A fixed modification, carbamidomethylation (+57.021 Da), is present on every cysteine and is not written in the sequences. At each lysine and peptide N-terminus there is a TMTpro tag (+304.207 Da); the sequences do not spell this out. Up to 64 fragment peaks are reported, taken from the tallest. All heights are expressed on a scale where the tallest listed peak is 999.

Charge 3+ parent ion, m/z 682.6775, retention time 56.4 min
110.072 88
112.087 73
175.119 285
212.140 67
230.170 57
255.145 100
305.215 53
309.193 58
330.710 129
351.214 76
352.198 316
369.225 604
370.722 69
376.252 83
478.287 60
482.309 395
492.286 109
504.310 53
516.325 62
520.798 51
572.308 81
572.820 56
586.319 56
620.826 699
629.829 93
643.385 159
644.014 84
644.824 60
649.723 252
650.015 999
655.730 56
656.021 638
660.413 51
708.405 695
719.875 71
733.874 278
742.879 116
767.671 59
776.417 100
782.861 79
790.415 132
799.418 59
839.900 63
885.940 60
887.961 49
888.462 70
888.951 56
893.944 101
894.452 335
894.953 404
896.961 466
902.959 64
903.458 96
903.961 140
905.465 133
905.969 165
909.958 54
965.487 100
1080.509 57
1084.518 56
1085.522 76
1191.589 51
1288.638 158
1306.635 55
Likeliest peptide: AQRPPEGMS[Phospho]PELPPR
Match confidence: high
Mods: phosphorylation on S9 | Error: +0.8 ppm | Bond coverage: 10 of 14 | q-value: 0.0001 | Protein's organism: Mus musculus | Neutral mass: 2045.011 Da
Annotated peaks:
y1 175.119
y3 369.225
y4 482.309
y6 708.405
b1 376.252
b2 504.310
b3 660.413
b3 2+ 330.710
b6 2+ 492.286
b7 2+ 520.798
b8 2+ 586.319
b11 2+ 782.861
y2-NH3 255.145
y3-H2O 351.214
y3-NH3 352.198
y9-H3PO4 965.487
y11-H3PO4 1191.589
y12-H3PO4 1288.638
y12-H3PO4 2+ 644.824
b3-NH3 643.385
b4-NH3 2+ 370.722
b9-H3PO4 2+ 620.826
b11-H3PO4 2+ 733.874
b12-H3PO4 2+ 790.415
parent-H3PO4 3+ 650.015
Imm-R-NH3 112.087
intact tag 305.215

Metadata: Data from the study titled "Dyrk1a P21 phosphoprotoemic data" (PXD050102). The sample material stems from Mus musculus. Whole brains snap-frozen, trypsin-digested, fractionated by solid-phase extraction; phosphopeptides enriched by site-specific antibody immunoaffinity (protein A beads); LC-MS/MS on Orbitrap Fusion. Experimental condition: material: whole brain; time: postnatal day 21; extract: phosphopeptide immunoaffinity enrichment. Enzymatic digestion was performed using trypsin. Instrument and fragmentation method: Orbitrap Fusion, HCD.